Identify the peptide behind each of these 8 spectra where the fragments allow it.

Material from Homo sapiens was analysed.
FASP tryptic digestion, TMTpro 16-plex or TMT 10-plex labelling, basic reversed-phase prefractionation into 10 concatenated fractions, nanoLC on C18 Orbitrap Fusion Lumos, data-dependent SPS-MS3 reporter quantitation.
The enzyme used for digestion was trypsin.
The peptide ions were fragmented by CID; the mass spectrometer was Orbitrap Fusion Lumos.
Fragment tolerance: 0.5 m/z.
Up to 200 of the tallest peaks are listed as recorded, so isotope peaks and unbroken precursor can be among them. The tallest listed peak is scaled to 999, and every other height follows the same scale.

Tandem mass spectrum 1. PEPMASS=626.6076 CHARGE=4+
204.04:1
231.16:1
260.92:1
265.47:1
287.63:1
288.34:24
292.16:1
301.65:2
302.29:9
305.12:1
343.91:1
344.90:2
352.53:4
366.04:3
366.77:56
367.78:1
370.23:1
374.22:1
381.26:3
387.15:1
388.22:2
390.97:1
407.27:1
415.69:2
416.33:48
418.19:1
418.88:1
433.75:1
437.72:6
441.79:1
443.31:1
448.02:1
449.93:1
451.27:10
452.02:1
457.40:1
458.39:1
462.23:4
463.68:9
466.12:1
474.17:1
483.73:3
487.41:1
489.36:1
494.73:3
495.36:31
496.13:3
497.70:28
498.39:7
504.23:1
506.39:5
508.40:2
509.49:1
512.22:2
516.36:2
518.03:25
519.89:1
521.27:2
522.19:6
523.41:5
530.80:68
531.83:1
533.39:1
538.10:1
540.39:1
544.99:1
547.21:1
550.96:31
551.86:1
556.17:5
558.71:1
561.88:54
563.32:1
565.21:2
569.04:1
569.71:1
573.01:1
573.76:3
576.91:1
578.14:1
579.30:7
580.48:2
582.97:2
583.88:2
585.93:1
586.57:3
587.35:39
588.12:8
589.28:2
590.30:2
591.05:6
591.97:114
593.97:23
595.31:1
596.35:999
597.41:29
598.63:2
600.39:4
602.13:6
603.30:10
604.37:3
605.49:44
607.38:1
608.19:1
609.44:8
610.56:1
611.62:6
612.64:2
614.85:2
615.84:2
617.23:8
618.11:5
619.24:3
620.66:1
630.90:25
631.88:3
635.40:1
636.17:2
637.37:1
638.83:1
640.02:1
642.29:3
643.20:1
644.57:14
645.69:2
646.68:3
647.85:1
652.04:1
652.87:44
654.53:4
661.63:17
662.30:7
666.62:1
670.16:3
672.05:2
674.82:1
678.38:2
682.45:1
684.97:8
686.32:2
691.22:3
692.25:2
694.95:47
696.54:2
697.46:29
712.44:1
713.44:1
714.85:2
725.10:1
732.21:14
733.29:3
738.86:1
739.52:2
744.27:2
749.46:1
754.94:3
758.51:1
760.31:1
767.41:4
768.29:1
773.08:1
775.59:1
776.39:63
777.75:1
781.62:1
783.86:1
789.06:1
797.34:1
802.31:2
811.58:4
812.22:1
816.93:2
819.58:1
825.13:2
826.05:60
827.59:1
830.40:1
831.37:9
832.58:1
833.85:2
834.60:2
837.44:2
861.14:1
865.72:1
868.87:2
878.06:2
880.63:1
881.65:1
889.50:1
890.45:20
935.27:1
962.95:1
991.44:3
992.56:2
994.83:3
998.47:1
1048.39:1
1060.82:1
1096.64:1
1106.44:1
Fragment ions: -
Likeliest peptide: no confident match
Precursor neutral mass: 2502.401 Da

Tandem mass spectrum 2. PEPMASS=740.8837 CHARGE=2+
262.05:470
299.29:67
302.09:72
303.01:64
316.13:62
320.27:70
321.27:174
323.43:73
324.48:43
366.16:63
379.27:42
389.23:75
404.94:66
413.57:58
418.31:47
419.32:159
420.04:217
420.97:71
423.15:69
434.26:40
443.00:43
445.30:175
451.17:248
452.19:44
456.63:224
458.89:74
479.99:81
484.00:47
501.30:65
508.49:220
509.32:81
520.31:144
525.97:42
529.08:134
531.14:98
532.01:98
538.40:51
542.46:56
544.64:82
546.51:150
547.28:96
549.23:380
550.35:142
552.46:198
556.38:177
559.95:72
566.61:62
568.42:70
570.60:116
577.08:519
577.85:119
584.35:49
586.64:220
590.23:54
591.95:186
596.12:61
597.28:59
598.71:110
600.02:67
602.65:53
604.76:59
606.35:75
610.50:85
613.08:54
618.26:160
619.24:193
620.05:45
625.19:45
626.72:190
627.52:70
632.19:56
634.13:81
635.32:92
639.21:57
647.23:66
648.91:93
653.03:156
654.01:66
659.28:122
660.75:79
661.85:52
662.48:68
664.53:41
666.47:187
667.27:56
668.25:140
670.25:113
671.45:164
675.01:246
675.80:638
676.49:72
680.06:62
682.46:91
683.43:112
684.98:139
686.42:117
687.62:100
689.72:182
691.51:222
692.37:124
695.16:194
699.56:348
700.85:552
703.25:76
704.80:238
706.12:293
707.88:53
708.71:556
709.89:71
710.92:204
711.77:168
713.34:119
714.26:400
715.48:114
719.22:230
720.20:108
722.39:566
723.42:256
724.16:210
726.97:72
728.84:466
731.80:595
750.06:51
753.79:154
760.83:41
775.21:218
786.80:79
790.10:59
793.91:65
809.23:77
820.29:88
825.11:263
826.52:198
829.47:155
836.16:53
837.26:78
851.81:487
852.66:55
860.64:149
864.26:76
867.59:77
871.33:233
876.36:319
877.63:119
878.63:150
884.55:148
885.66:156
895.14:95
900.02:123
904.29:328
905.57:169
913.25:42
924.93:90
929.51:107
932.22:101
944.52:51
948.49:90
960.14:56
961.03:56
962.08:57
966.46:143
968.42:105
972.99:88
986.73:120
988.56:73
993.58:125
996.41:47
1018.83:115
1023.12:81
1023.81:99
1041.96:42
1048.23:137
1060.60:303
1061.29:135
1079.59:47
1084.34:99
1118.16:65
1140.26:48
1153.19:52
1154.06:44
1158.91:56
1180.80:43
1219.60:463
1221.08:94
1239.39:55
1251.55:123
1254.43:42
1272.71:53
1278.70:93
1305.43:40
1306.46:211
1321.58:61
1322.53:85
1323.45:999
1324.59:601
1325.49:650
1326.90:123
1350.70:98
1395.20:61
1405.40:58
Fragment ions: y2 +SR = 262.05, y4 +WE = 577.08, y5 +E = 706.12, y7 +IL = 932.22, y8 +E = 1061.29, b1 +(tmtpro)-D = 420.04, b2 +E = 549.23, b4 +IL = 775.21, b5 +E = 904.29, b7 +WE = 1219.60, b8 +S = 1306.46, a3 = 634.13, b2-H2O or y8++ = 531.14, p-H2O++ = 731.80, b1 13C = 420.97, b2 13C = 550.35
Likeliest peptide: (tmtpro)-DEILEWESR (40%); or anything else (60%)
Precursor neutral mass: 1479.753 Da

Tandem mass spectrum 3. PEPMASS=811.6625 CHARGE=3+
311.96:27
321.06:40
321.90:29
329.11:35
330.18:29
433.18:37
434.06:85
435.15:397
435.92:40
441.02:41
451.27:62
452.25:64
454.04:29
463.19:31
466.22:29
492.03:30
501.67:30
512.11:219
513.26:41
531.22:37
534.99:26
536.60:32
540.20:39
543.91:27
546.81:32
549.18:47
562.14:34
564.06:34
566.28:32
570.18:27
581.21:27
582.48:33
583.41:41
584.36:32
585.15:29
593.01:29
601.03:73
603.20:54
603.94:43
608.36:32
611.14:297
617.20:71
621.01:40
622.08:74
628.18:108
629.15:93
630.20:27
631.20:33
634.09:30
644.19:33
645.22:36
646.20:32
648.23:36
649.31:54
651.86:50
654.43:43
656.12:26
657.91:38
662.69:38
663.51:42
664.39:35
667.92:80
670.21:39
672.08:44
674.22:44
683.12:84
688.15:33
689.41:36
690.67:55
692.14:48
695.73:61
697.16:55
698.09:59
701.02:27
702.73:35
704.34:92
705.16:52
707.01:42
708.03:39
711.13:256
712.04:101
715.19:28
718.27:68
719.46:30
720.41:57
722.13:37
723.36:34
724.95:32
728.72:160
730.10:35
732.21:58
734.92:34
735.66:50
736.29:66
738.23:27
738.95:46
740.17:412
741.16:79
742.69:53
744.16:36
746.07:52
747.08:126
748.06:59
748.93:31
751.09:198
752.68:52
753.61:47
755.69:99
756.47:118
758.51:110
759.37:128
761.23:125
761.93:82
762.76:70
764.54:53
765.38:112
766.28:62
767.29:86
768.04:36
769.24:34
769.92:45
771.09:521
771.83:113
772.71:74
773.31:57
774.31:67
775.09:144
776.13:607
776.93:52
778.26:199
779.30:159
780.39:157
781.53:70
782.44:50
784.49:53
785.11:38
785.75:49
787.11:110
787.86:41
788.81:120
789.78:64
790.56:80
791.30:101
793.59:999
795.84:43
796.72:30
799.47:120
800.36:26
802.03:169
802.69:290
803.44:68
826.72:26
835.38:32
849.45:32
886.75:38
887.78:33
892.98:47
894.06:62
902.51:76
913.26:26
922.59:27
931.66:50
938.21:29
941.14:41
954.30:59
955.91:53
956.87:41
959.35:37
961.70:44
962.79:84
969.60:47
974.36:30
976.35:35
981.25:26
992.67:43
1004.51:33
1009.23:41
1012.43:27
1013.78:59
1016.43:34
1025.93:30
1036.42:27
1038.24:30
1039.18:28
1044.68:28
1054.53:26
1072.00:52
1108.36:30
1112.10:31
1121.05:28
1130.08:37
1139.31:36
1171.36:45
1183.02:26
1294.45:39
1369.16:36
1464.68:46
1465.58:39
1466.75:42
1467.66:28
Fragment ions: -
Likeliest peptide: unknown
Precursor neutral mass: 2431.966 Da

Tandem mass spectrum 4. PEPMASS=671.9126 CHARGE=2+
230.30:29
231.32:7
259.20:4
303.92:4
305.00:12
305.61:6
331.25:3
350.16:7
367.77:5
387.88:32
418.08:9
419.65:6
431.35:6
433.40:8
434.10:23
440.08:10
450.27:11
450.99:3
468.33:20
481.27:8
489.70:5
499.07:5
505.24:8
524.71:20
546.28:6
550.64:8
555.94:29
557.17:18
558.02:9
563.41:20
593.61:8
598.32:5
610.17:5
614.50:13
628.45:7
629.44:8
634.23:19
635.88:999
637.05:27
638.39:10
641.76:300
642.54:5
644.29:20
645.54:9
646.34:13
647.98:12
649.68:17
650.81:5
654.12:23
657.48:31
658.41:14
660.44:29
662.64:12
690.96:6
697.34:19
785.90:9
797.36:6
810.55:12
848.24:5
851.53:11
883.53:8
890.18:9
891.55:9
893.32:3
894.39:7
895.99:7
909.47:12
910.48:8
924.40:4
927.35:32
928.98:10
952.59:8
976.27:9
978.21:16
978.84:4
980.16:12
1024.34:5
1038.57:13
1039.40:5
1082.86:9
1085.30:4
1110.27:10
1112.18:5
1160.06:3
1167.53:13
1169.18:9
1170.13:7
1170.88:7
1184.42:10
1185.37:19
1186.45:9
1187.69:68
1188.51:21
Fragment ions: -
Likeliest peptide: none found
Precursor neutral mass: 1341.811 Da

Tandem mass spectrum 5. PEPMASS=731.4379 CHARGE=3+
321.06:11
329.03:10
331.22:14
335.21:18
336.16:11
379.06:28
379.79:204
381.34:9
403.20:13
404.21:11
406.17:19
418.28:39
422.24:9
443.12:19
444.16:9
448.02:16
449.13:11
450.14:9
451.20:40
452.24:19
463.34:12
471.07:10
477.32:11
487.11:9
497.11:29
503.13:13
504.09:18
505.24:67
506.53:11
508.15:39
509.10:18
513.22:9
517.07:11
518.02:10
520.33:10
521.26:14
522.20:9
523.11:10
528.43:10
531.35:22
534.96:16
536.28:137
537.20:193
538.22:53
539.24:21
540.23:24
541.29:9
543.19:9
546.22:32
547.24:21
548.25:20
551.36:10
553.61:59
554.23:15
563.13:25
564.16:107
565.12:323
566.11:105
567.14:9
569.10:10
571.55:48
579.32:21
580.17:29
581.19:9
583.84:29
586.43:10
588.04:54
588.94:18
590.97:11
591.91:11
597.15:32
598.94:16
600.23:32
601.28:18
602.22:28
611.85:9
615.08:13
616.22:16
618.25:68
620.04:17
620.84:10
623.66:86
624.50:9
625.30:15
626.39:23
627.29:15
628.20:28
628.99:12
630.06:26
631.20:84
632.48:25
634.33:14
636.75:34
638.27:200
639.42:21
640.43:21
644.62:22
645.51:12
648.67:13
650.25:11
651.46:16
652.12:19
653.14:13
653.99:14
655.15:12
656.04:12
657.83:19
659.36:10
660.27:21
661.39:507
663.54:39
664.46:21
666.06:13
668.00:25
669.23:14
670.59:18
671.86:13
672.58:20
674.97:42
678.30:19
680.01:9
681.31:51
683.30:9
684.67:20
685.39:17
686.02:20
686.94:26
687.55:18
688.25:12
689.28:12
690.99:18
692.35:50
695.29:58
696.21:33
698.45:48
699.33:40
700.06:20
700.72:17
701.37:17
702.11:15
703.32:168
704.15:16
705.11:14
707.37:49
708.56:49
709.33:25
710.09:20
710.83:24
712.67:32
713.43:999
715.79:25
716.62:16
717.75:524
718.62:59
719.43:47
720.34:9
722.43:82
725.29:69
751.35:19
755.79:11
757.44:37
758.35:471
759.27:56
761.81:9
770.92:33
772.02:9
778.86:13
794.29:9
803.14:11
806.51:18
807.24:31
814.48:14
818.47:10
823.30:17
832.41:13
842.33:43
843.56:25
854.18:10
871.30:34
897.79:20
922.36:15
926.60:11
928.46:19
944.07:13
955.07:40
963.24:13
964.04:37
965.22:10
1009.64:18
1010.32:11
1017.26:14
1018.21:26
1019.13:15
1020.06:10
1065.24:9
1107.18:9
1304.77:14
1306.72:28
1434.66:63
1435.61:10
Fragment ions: y1 +K(tmtpro) = 451.20, y4 +PPL = 758.35, y4++ = 379.79, y9++ = 600.23, y11++ +ML = 722.43, b3 +(tmtpro)-AST = 564.16, b12 = 1434.66, b12++ = 717.75, y11-H2O++ = 713.43, b4-H2O = 660.27, b10-H2O++ = 623.66, a3 = 536.28, y3 or b11++ = 661.39, y4 13C = 759.27, b12 13C = 1435.61
Likeliest peptide: (tmtpro)-ASTNAMLISAGLPPLK(tmtpro) (75%); or anything else (25%)
Precursor neutral mass: 2191.292 Da

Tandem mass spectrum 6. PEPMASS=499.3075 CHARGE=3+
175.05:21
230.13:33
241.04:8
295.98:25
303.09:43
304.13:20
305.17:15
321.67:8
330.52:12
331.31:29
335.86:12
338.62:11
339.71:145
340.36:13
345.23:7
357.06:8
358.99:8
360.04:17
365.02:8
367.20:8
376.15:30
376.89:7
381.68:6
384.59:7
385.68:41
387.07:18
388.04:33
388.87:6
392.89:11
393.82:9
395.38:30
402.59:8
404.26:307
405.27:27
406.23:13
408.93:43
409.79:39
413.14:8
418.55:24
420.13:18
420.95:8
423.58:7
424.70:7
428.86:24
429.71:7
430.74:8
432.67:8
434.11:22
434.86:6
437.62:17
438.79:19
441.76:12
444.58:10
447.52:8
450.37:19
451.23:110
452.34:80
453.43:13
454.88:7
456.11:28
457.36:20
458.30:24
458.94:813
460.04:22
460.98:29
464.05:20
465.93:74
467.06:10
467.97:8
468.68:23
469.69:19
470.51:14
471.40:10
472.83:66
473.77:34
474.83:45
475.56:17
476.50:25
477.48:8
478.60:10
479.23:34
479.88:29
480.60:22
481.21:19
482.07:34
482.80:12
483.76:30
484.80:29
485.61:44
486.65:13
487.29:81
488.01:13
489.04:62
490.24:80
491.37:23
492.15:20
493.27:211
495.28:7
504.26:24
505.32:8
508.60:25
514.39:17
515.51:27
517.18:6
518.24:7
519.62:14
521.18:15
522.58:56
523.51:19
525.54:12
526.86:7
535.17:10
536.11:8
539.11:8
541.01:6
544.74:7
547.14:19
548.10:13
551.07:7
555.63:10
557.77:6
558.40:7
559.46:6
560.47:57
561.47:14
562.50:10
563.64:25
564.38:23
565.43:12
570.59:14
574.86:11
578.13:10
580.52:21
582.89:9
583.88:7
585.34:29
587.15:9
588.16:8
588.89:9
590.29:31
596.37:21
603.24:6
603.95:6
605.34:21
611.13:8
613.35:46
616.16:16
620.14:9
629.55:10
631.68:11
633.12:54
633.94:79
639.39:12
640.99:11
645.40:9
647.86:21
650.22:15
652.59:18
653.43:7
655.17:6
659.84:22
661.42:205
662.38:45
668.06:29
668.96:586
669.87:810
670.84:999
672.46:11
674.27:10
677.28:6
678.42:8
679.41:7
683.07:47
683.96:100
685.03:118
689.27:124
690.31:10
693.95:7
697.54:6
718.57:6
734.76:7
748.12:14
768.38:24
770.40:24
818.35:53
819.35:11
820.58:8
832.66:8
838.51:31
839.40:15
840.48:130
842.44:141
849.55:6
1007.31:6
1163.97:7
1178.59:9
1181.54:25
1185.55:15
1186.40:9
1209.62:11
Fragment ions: y1 +R = 175.05, y3++ +AK(tmtpro) = 339.71, y4++ +E = 404.26, y5++ +E = 468.68, y6++ +A = 504.26, b1 +(tmtpro)-A = 376.15, b4 +LAE = 689.27, b5 +E = 818.35, b7++ or y3-NH3 = 661.42, p-H2O+++ = 493.27, b4 13C = 690.31, b5 13C = 819.35
Likeliest peptide: (tmtpro)-ALAEEAK(tmtpro)R (90%)
Explained intensity: 14% | Precursor neutral mass: 1494.901 Da | Order not fixed by the main ion series: A6-K7

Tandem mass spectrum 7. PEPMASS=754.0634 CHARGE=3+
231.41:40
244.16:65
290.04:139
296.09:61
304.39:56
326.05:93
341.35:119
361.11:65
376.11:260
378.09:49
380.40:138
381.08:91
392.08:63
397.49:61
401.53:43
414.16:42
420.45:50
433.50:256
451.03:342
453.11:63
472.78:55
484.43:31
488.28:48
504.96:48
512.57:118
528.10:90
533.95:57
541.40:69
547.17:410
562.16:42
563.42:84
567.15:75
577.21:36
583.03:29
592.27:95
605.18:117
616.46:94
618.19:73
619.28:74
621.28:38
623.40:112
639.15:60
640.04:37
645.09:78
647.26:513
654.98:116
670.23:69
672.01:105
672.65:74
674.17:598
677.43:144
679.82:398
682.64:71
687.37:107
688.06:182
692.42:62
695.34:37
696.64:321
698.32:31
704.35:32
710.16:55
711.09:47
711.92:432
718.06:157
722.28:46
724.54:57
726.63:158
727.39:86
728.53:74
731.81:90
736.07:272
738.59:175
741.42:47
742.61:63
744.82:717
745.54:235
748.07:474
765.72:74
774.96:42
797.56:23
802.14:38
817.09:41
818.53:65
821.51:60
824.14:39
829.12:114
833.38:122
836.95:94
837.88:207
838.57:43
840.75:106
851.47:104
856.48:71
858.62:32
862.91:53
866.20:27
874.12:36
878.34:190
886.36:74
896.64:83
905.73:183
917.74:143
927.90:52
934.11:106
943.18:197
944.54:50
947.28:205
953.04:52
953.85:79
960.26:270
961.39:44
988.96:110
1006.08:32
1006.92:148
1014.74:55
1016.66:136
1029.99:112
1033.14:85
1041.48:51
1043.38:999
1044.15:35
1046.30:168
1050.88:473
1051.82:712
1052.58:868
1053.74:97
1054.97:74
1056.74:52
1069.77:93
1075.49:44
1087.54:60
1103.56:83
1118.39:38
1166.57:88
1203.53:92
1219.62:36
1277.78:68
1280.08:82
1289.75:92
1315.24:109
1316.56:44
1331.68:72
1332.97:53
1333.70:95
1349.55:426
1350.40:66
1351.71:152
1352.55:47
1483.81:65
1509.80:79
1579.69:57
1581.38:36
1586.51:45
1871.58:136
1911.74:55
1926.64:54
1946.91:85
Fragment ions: -
Likeliest peptide: none found
Precursor neutral mass: 2259.168 Da

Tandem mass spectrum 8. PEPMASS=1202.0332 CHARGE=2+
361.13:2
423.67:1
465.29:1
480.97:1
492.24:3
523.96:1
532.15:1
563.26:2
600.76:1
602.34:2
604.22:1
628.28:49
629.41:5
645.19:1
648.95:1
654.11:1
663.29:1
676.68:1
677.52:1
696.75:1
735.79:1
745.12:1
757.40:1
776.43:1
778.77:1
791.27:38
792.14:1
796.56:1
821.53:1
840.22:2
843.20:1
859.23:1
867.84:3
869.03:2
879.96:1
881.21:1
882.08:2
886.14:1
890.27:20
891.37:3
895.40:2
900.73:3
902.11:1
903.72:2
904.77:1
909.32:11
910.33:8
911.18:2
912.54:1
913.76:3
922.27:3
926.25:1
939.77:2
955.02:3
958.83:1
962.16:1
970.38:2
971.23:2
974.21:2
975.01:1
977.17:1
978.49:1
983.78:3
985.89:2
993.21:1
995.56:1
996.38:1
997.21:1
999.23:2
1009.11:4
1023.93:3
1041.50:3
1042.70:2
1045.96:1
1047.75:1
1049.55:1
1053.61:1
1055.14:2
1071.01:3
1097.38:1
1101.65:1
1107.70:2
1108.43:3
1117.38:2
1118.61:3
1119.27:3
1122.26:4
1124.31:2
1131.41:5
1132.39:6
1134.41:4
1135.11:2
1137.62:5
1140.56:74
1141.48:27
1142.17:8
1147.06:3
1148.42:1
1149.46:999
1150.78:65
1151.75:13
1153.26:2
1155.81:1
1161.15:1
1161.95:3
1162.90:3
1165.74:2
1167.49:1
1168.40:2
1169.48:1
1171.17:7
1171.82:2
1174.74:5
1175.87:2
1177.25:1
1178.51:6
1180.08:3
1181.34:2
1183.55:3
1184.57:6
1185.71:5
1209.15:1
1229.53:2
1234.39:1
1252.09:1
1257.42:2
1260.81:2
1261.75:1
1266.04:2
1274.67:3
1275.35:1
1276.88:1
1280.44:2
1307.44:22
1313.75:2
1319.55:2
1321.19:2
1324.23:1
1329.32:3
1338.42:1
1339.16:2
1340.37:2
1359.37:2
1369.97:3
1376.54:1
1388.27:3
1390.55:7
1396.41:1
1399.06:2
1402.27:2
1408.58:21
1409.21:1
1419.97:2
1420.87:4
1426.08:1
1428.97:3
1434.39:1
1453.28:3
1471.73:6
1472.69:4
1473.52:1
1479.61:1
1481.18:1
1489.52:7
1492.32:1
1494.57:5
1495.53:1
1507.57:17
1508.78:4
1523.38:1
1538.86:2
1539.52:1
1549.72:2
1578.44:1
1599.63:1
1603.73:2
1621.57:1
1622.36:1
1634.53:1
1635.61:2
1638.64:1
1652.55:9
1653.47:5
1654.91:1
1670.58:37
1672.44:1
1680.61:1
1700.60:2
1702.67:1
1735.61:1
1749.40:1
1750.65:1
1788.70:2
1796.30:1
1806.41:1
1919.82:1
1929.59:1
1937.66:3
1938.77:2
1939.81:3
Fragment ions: -
Likeliest peptide: unknown
Precursor neutral mass: 2402.052 Da